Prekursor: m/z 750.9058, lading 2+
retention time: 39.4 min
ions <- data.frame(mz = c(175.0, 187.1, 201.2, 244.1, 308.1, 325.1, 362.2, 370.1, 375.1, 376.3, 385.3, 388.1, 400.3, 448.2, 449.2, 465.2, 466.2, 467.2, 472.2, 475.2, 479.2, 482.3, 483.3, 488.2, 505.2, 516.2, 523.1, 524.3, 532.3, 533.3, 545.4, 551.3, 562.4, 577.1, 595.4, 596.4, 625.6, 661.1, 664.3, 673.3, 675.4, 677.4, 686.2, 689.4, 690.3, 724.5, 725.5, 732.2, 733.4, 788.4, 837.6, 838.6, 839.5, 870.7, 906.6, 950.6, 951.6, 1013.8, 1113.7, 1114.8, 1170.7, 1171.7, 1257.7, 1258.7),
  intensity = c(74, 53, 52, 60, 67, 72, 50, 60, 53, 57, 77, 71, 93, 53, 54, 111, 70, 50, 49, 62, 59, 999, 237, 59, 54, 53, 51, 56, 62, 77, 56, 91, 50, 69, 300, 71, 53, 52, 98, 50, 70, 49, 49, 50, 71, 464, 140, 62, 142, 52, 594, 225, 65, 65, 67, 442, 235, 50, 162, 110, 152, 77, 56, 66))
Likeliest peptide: GADSGYLLEIPPLR 0.99
Mods: none | Formula: C68H109N17O21 | Monoisotopic mass: 1499.7984 Da | Mass error: -0.9 ppm | Cleavages seen: 10 of 13 | Measured neutral mass: 1499.797 Da | Stretches of unproven order: G1-D3, P12-L13
Ions assigned: y1 at 175.0, b3 at 244.1, b5-18 at 370.1, y3 at 385.3, b5 at 388.1, y4-17 at 465.2, y4 at 482.3, y4 iso1 at 483.3, b6-18 at 533.3, b6 at 551.3, y5 at 595.4, y5 iso1 at 596.4, b7 at 664.3, y6 at 724.5, y6 iso1 at 725.5, y7 at 837.6, y7 iso1 at 838.6, b9 at 906.6, y8 at 950.6, y8 iso1 at 951.6, y9 at 1113.7, y9 iso1 at 1114.8, y10 at 1170.7, y10 iso1 at 1171.7, y11 at 1257.7

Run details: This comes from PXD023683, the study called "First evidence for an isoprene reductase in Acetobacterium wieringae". The sample: organism: enrichment culture (Acetobacterium wieringae and Comamonas sp.); material: cells; medium: H2/bicarbonate minimal medium; treatment: no isoprene; time: 10 days. Proteins were cut into peptides with trypsin. Fragment spectra were generated by HCD and measured on Orbitrap Fusion Lumos. MS2 resolution: low (0.5 m/z tolerance).